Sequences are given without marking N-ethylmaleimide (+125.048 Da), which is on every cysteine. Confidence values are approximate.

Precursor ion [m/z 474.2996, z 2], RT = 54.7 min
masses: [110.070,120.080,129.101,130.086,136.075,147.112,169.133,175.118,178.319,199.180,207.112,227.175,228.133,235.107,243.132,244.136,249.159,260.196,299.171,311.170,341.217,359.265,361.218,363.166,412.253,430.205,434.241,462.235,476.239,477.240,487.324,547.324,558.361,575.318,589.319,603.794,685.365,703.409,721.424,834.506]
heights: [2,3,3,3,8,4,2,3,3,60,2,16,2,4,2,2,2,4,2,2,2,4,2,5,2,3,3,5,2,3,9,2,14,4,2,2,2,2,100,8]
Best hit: LIYAGAVLK
Confidence: confident, 99%
Formula: C46H78N10O11 | Theoretical neutral mass: 946.5852 Da | Precursor mass error: -0.5 ppm | Bonds covered: 7 of 8
Peak identities:
- 129.10: y1-H2O
- 130.09: y1-NH3
- 136.08: Y immonium
- 147.11: y1
- 199.18: a2
- 207.11: internal YA-CO
- 227.18: b2
- 228.13: internal GAV
- 235.11: internal YA
- 260.20: y2
- 299.17: internal AGAV
- 341.22: internal GAVL
- 359.27: y3
- 361.22: y7^2
- 363.17: internal YAGA
- 487.32: y5
- 558.36: y6
- 721.42: y7
- 834.51: y8

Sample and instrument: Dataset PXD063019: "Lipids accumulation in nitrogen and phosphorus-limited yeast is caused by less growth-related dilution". The study covers Yarrowia lipolytica and Rhodotorula toruloides. Experimental condition: strain: IFO0880; material: cells; method: label-free data-dependent acquisition, Orbitrap Fusion Lumos. Cleavage enzyme: trypsin. Fragmentation type: HCD.